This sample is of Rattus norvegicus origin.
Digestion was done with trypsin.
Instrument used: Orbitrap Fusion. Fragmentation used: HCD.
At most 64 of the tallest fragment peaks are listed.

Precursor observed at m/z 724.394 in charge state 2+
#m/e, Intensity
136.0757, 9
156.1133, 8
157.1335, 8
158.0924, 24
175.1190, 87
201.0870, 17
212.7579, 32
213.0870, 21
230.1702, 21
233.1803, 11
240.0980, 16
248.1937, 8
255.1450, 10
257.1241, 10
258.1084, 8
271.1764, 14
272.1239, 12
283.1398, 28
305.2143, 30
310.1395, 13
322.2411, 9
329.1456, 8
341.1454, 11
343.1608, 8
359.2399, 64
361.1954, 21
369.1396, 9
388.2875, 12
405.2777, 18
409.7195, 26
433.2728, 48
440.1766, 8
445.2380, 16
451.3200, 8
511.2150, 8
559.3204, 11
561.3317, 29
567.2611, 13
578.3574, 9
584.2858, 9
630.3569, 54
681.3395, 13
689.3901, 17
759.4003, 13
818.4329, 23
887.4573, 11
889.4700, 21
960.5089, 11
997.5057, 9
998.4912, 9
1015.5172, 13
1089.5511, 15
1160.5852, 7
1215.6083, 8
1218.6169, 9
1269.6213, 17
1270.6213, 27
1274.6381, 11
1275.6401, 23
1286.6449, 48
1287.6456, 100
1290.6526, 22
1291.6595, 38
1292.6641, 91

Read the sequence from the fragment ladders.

In neutral form, the 2+ precursor at m/z 724.394 has a mass of 1446.773 Da.

For the y series, read from the C-terminus and start from water plus a proton (19.018):
y1 175.1190: +156.1012 = R
y3 359.2399: +184.1209 = a gap that may be A + L/I (this step gives no order)
y5 559.3204: +200.0805 = a gap that may be A + E (this step gives no order)
y6 630.3569: +71.0365 = A
y7 759.4003: +129.0434 = E
y8 887.4573: +128.0570 = Q
y9 1015.5172: +128.0599 = Q
End of the y ladder to MH+: 432.26 = Q with the terminal +304.21

Starting from a proton (1.007), the b series reads from the N-terminus:
b1 433.2728: +432.2655 = Q with the terminal +304.21
b2 561.3317: +128.0589 = Q
b3 689.3901: +128.0584 = Q
b4 818.4329: +129.0428 = E
b5 889.4700: +71.0371 = A
b6 960.5089: +71.0389 = A
b7 1089.5511: +129.0422 = E
b8 1160.5852: +71.0341 = A
From the final b ion to the full peptide (MH+, water subtracted): 269.18 = a gap that may be L/I + R (this step gives no order)

Given the precursor mass, the b ion at 1160.5852 and the y ion at 175.1190 break bonds that are 113.08 apart: L/I

The peptide comes out as (tmtpro)-QQQEAAEAIR, calculated mass 1446.775 Da. Note that the steps do not separate L from I.

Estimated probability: 99%
Labelled peaks: y1-NH3 = 158.0924 | y1 = 175.1190 | y2-NH3 = 271.1764 | int. EAA = 272.1239 | intact tag = 305.2143 | int. QEA = 329.1456 | int. AAEA = 343.1608 | y3 = 359.2399 | a1 = 405.2777 | b1 = 433.2728 | y5 = 559.3204 | b2 = 561.3317 | y6 = 630.3569 | b3 = 689.3901 | y7 = 759.4003 | b4 = 818.4329 | y8 = 887.4573 | b5 = 889.4700 | b6 = 960.5089 | y9-H2O = 997.5057 | y9-NH3 = 998.4912 | y9 = 1015.5172 | b7 = 1089.5511 | b8 = 1160.5852